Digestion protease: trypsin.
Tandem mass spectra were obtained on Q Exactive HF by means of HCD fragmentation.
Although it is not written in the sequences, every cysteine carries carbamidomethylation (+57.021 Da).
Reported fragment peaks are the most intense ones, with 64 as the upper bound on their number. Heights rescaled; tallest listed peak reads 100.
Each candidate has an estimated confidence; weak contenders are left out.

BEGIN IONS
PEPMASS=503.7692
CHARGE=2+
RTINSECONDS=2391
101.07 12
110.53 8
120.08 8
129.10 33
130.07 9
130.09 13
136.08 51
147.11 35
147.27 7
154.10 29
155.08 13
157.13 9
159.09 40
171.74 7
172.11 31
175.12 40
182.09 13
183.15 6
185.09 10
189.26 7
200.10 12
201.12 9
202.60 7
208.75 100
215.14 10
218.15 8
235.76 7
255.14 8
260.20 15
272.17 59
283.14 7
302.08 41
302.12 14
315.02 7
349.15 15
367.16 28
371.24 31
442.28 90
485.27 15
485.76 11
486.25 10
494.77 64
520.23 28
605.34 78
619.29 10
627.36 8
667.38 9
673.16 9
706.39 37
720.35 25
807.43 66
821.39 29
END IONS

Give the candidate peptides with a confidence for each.
QATTYAVPR
Chance of being right: 0.99
Other contenders: none close

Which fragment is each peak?
y4 442.28; y5 605.34; y7 807.43; prec-H2O++ 494.77; y2 272.17; imm Y 136.08; y1 175.12; y6 706.39; a2 172.11; y3 371.24; b2-H2O 182.09; b2 200.10; a1 101.07; y2-NH3 255.14; b3-H2O 283.14

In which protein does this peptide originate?
Elongation factor G (fusA, A0A3Q8C8L0, Liquorilactobacillus hordei), residues 124 to 132.

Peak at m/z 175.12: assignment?
The peak at m/z 175.12 is y1: the last residue (R), charge 1+.

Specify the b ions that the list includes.
b2.

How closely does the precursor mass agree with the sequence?
The expected m/z is 503.7694, making the error -0.5 ppm.